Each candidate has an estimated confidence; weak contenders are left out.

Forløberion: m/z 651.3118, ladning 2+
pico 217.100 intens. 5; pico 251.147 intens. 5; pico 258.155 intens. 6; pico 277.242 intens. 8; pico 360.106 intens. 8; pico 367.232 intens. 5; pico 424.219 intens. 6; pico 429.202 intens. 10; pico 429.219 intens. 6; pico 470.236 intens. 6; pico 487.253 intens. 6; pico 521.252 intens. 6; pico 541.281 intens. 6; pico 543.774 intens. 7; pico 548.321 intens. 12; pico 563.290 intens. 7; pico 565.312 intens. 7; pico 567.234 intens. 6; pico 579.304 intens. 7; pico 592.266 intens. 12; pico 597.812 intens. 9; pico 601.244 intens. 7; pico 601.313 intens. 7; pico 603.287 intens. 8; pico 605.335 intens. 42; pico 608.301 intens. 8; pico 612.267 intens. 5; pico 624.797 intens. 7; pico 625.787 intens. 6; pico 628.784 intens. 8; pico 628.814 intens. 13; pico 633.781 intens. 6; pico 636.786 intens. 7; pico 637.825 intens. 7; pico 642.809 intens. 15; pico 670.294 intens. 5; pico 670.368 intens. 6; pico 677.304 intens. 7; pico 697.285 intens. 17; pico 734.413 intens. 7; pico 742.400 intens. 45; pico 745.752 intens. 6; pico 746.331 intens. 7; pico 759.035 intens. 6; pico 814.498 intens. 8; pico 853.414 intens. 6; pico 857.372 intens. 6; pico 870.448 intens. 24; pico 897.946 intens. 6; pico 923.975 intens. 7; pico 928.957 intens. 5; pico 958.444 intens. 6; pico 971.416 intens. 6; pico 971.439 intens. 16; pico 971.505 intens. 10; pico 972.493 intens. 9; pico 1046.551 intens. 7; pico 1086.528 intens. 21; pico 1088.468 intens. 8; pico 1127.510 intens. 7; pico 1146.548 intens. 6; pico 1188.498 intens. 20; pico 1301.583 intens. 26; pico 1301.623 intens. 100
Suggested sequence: SQDTQHGPYLR (confidence 99%)
Mods: none
Elemental formula: C55H84N18O19
Mass error: -5.3 ppm
Share of listed intensity explained: 42%
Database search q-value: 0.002
Protein's organism: Mus musculus
Precursor neutral mass: 1300.609 Da
Peak identities:
y4 548.32
y5 605.34
y6 742.40
y7 870.45
y8 971.51
y9 1086.53
y9(2+) 543.77
b6 697.29
b10 1127.51
precursor-NH3(2+) 642.81
precursor 1301.62

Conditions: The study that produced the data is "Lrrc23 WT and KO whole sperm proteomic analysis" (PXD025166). This sample is of Mus musculus origin. Sample details: material: sperm; genotype: wild type; extract: urea lysate, trypsin digest. Digest: trypsin. These spectra were measured on timsTOF Pro.